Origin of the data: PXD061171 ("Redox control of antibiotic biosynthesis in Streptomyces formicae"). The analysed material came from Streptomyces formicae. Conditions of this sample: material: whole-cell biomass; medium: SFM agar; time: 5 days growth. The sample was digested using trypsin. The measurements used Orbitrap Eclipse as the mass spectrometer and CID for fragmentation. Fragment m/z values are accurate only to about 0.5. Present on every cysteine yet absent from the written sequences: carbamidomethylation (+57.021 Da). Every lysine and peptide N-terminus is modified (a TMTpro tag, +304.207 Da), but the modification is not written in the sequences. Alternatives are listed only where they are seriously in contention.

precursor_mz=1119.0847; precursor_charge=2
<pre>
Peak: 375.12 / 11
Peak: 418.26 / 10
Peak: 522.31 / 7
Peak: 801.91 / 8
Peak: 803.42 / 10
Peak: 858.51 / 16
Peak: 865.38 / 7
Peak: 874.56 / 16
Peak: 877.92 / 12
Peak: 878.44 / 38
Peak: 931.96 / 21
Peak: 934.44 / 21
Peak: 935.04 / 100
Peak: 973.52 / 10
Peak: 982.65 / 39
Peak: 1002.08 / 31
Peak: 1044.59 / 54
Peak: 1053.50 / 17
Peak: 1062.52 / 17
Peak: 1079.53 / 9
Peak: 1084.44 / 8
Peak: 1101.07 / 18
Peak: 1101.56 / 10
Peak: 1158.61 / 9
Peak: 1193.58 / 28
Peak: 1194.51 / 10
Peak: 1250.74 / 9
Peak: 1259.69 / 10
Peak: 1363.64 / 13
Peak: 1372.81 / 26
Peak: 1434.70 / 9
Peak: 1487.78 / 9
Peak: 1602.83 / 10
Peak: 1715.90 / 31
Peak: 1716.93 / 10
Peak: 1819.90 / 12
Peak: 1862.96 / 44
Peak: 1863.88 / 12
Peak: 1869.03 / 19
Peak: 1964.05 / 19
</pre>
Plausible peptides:
  IAANEAGINTLDDLFTGPT 99%
PTMs: only the fixed ones | Elemental formula: C92[13C]7H158N22[15N]2O34 | Calculated mass: 2236.1548 Da | Intensity explained: 50% | From protein: Large ribosomal subunit protein uL10 (rplJ, A0A291QDV6) | Residues: 59-77 | Taxon: Streptomyces formicae | Termini: one end was not made by the enzyme | Order not shown by the fragments: A2-E5, G7-I8, G17-T19
Peak identities:
<pre>
Peak: 375.12 / 11 y4
Peak: 418.26 / 10 b1
Peak: 522.31 / 7 y5
Peak: 801.91 / 8 b13²⁺
Peak: 803.42 / 10 b5
Peak: 858.51 / 16 n/a
Peak: 865.38 / 7 y8
Peak: 874.56 / 16 b6
Peak: 877.92 / 12 n/a
Peak: 878.44 / 38 n/a
Peak: 931.96 / 21 n/a
Peak: 934.44 / 21 n/a
Peak: 935.04 / 100 n/a
Peak: 973.52 / 10 n/a
Peak: 982.65 / 39 n/a
Peak: 1002.08 / 31 n/a
Peak: 1044.59 / 54 b8
Peak: 1053.50 / 17 n/a
Peak: 1062.52 / 17 n/a
Peak: 1079.53 / 9 y10
Peak: 1084.44 / 8 n/a
Peak: 1101.07 / 18 n/a
Peak: 1101.56 / 10 n/a
Peak: 1158.61 / 9 b9
Peak: 1193.58 / 28 y11
Peak: 1194.51 / 10 y11 M+1
Peak: 1250.74 / 9 n/a
Peak: 1259.69 / 10 b10
Peak: 1363.64 / 13 y13
Peak: 1372.81 / 26 b11
Peak: 1434.70 / 9 y14
Peak: 1487.78 / 9 b12
Peak: 1602.83 / 10 b13
Peak: 1715.90 / 31 b14
Peak: 1716.93 / 10 b14 M+1
Peak: 1819.90 / 12 y18
Peak: 1862.96 / 44 b15
Peak: 1863.88 / 12 b15 M+1
Peak: 1869.03 / 19 n/a
Peak: 1964.05 / 19 b16
</pre>